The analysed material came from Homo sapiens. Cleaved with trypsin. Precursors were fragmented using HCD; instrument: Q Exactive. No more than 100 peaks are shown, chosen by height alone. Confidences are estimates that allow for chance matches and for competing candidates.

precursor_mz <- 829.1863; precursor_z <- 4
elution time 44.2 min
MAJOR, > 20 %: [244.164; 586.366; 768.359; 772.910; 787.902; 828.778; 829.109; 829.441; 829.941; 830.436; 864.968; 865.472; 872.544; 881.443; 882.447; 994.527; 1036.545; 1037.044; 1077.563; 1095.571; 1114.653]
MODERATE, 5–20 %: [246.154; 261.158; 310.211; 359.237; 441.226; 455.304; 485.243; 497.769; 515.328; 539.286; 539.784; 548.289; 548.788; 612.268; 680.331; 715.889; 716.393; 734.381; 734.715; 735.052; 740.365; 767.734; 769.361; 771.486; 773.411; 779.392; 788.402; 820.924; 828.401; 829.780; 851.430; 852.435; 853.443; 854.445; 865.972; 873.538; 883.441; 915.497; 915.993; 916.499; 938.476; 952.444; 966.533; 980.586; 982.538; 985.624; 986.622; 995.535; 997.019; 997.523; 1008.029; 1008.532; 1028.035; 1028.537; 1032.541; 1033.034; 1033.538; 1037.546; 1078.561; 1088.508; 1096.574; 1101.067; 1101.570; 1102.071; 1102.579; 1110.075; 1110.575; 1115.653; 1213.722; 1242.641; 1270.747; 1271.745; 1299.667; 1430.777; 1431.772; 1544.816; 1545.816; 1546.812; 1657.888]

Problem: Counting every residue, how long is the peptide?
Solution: A total of 31 residues.

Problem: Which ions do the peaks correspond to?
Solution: y2 +AR = 246.154; y3 +L = 359.237; y5 +GV = 515.328; y6 +A = 586.366; y7 +K[Carbamidomethyl] = 771.486; y9 +LT = 985.624; y10 +E = 1114.653; y11 +V = 1213.722; y12 +G = 1270.747; y13 +C[Carbamidomethyl] = 1430.777; y13++ = 715.889; y14 +N = 1544.816; y14++ = 772.910; y15 +L = 1657.888; y16++ +A = 864.968; y17++ +T = 915.497; y19++ +GQ = 1008.029; y20++ +G = 1036.545; y21++ +F = 1110.075; b5 = 612.268; b7 +GV = 768.359; b8 +L = 881.443; b8++ = 441.226; b9 +L = 994.527; b9++ = 497.769; b10 +T = 1095.571; b10++ = 548.289; b11 +F = 1242.641; b12 +G = 1299.667; y20-NH3++ = 1028.035; y21-H2O++ = 1101.067; y21-NH3++ = 1101.570; b10-H2O = 1077.563; b10-H2O++ = 539.286; a7 = 740.365; a8 = 853.443; a9 = 966.533; b10-H2O++ M+1 = 539.784; b10++ M+1 = 548.788; y13++ M+1 = 716.393; b7 M+1 = 769.361; y14++ M+1 = 773.411; a8 M+1 = 854.445; y16++ M+1 = 865.472; y16++ M+2 = 865.972; b8 M+1 = 882.447; y17++ M+1 = 915.993; y17++ M+2 = 916.499; y9 M+1 = 986.622; b9 M+1 = 995.535; y19++ M+1 = 1008.532; y20-NH3++ M+1 = 1028.537; y20++ M+1 = 1037.044; y20++ M+2 = 1037.546; b10-H2O M+1 = 1078.561; b10 M+1 = 1096.574; y21-NH3++ M+1 = 1102.071; y21-NH3++ M+2 = 1102.579; y21++ M+1 = 1110.575; y10 M+1 = 1115.653; y12 M+1 = 1271.745; y13 M+1 = 1431.772; y14 M+1 = 1545.816; y14 M+2 = 1546.812

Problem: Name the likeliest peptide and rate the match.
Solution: NERPDGVLLTFGGQTALNC[Carbamidomethyl]GVELTK[Carbamidomethyl]AGVLAR, probability 90%

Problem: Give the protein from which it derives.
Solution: Multifunctional protein CAD (CAD, P27708), residues 466 to 496.

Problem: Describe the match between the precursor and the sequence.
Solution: From the calculated m/z, 829.1885, an error of -2.6 ppm follows.

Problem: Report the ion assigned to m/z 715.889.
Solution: m/z 715.889 is due to y13++, that is, the last 13 residues (CGVELTKAGVLAR), charge 2+.